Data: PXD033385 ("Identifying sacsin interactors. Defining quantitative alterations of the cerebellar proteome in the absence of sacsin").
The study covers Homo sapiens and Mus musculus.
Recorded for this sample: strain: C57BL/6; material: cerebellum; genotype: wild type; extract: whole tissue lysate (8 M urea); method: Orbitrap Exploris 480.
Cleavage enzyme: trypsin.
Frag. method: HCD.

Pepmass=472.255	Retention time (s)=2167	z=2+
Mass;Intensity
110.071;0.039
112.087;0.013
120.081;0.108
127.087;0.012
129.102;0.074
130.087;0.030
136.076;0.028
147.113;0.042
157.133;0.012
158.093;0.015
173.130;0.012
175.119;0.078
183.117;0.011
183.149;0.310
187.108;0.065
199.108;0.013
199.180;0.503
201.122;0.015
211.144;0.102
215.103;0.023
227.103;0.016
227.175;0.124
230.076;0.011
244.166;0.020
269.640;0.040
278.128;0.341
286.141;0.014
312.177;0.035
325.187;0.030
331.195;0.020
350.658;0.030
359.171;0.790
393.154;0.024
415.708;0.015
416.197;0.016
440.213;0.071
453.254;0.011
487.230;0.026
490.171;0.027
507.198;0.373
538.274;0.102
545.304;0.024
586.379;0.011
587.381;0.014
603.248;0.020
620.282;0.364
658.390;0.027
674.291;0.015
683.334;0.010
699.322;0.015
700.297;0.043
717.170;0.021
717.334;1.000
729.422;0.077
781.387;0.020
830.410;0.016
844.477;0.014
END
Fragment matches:
175.119	y(1)
278.128	y(2)
393.154	y(3)
507.198	y(4)
620.282	y(5)
717.334	y(6)
359.171	y(6)²⁺
830.410	y(7)
415.708	y(7)²⁺
227.175	b(2)
158.093	y(1)-NH3
490.171	y(4)-NH3
603.248	y(5)-NH3
699.322	y(6)-H2O
350.658	y(6)-NH3²⁺
199.180	a(2)
183.149	int LP-CO
211.144	int LP
230.076	int ND
325.187	int PLN
440.213	int PLND
112.087	R-NH3 immonium
Top hit: LLPLNDCR 0.99
Formula: C40H70N12O12S; Bond coverage: 7 of 7; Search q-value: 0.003; Observed mass: 942.495 Da